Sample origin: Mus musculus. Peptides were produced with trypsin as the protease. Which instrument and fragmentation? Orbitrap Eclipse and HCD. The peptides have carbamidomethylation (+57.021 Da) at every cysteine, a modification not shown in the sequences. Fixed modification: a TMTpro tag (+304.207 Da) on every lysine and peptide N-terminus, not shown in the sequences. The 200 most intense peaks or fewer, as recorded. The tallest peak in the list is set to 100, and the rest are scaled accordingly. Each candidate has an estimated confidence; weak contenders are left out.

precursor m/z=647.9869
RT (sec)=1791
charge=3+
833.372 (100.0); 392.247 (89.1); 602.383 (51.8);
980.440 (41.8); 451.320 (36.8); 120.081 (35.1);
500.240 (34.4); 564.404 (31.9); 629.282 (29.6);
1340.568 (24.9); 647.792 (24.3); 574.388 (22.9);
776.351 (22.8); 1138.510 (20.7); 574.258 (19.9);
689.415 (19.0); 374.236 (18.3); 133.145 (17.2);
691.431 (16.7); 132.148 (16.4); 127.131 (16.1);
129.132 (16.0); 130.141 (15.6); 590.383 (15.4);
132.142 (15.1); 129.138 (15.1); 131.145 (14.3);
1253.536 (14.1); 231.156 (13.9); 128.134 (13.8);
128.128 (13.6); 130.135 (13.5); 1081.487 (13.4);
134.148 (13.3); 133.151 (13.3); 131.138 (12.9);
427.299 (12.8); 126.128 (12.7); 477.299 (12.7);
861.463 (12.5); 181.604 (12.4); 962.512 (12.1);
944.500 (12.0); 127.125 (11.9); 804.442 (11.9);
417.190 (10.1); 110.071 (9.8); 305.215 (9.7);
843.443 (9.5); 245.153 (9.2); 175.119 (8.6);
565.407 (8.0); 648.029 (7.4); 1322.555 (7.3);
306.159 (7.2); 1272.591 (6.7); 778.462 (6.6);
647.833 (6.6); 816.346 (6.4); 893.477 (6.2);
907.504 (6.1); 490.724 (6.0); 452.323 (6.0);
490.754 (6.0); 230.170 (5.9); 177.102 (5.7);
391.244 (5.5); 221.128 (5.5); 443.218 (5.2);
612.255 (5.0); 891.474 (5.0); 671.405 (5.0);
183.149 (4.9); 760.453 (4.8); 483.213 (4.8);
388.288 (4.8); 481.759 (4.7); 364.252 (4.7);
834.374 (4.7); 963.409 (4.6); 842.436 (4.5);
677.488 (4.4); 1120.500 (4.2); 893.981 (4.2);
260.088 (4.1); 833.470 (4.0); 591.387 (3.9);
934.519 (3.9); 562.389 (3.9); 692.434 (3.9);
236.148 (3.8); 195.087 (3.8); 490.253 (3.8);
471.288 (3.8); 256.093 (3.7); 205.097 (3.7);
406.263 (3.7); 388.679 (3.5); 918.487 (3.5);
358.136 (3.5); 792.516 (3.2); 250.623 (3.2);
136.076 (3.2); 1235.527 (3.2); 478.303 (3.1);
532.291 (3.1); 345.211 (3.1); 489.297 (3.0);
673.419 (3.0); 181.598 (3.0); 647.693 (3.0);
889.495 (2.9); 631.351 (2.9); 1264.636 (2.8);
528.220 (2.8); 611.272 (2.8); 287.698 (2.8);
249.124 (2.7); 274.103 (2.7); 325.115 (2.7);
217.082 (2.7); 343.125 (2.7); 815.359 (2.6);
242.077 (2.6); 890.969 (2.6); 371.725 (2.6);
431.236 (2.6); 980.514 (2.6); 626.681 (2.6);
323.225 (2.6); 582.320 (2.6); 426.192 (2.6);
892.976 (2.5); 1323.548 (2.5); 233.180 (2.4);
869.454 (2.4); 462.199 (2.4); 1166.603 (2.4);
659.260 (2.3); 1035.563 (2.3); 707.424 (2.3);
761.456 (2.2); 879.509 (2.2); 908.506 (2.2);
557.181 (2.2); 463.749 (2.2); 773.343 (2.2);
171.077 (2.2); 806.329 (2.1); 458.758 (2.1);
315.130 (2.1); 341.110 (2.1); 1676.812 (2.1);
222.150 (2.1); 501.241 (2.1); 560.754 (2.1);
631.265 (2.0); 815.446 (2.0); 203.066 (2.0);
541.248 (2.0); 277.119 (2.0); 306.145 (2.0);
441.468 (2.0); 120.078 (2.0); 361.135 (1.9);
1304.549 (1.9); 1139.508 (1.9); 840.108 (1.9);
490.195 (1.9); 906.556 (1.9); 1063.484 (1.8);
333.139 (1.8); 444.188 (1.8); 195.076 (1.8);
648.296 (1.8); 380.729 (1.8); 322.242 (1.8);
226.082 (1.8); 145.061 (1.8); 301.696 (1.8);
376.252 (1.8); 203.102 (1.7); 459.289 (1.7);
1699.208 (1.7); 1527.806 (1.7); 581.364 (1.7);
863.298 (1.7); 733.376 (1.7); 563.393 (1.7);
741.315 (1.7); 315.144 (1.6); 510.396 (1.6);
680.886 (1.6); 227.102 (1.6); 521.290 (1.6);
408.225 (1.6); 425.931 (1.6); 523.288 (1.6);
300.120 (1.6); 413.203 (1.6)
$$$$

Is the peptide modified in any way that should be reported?
Yes, namely deamidation on N5.

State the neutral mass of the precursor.
That works out to 1940.939 Da: (m/z − 1.00728) × 3.

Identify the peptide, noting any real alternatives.
SPISN[Deamidated]GTFGFEGHMR - 0.99

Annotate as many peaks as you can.
833.372 y7 | 392.247 b1 | 602.383 b3 | 980.440 y8 | 120.081 imm(F) | 500.240 y4 | 629.282 y5 | 1340.568 y12 | 574.388 a3 | 776.351 y6 | 1138.510 y10 | 689.415 b4 | 133.145 reporter | 132.148 reporter | 127.131 reporter | 129.132 reporter | 130.141 reporter | 132.142 reporter | 129.138 reporter | 131.145 reporter | 1253.536 y11 | 128.134 reporter | 128.128 reporter | 130.135 reporter | 1081.487 y9 | 134.148 reporter | 133.151 reporter | 131.138 reporter | 126.128 reporter | 861.463 b6 | 962.512 b7 | 944.500 b7-H2O | 127.125 reporter | 804.442 b5 | 417.190 y7(2+) | 110.071 imm(H) | 305.215 whole tag | 175.119 y1 | 1322.555 y12-H2O | 306.159 y2 | 816.346 y7-NH3 | 490.724 y8(2+) | 177.102 FG-CO internal | 221.128 TF-CO internal | 443.218 y3 | 612.255 y5-NH3 | 671.405 b4-H2O | 483.213 y4-NH3 | 364.252 a1 | 834.374 y7 M+1 | 963.409 y8-NH3 | 1120.500 y10-H2O | 260.088 SN[Deamidated]G internal | 833.470 a6 | 934.519 a7 | 195.087 GH internal | 471.288 b2-H2O | 256.093 N[Deamidated]GT-H2O internal | 205.097 FG internal | 388.679 y6(2+) | 250.623 y4(2+) | 1235.527 y11-H2O | 489.297 b2 | 611.272 y5-H2O | 249.124 TF internal | 274.103 N[Deamidated]GT internal | 815.359 y7-H2O | 242.077 SN[Deamidated]G-H2O internal | 426.192 y3-NH3 | 1323.548 y12-H2O M+1 | 1166.603 b9 | 501.241 y4 M+1 | 560.754 y10-H2O(2+) | 203.066 SN[Deamidated] internal | 541.248 y9(2+) | 277.119 FE internal | 306.145 GTF internal | 361.135 SN[Deamidated]GT internal | 1139.508 y10 M+1 | 1063.484 y9-H2O | 315.144 y5(2+) | 413.203 PISN[Deamidated] internal

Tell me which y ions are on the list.
y1, y2, y3, y4, y5, y6, y7, y8, y9, y10, y11 and y12.

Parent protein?
Sodium-dependent phosphate transporter 2 (Slc20a2, Q80UP8), residues 324 to 338.

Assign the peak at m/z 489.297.
The signal at m/z 489.297 is annotated b2: the first 2 residues (SP), charge 1+.

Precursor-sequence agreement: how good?
Calculated m/z 647.9865 implies an error of +0.7 ppm.